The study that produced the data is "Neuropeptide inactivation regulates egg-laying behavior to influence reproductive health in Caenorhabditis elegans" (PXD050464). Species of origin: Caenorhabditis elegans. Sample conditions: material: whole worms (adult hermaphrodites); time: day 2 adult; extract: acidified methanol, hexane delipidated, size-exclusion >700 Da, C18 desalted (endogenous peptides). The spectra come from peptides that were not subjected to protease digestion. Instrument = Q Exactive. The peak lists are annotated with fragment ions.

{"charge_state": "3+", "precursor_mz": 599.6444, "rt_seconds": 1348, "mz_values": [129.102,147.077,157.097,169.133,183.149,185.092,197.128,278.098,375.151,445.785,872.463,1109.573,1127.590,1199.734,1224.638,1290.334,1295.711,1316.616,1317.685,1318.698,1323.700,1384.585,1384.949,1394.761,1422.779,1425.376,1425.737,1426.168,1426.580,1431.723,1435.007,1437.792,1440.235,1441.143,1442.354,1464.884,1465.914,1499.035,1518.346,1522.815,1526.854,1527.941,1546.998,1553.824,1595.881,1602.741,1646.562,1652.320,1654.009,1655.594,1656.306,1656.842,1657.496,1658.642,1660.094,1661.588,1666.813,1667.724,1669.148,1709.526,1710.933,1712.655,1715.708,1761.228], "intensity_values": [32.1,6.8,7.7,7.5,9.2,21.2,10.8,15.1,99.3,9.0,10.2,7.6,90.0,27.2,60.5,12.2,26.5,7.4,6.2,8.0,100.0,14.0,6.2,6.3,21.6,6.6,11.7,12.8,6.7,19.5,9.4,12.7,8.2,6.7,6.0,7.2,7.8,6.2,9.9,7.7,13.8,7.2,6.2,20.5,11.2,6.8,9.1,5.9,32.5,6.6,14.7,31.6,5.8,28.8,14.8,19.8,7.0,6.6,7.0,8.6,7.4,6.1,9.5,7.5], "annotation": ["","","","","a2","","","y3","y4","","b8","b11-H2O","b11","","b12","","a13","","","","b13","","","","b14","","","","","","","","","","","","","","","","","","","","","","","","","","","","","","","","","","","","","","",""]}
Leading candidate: PLKPSHPDPSAPVVPSGD
Assignment confidence: 90%
Also possible: n/a
Modifications: none
Elemental formula: C80H125N21O26
Theoretical neutral mass: 1795.9105 Da
Error: +0.5 ppm
Matched intensity: 42%
Bonds covered: 6 of 17
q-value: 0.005
Precursor neutral mass: 1795.911 Da